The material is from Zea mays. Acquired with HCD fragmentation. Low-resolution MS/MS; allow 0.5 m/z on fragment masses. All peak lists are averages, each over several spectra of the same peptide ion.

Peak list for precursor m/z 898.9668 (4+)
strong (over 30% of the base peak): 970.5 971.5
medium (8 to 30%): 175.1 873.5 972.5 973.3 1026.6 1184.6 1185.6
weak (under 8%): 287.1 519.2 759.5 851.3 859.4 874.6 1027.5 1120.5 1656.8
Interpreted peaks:
y1 +R: 175.1
y7: 873.5
y8 +P: 970.5
y10 +DV: 1184.6
y2-NH3: 287.1
b5-H2O: 519.2
b8-NH3: 851.3
b18-H2O++: 1026.6
y7 iso1: 874.6
y8 iso1: 971.5
y10 iso1: 1185.6
What it could be:
- SYSQAM[+15.9949]ALETLEIRPDTFILLDVPDELLVER: 60%
- another sequence or form: 40%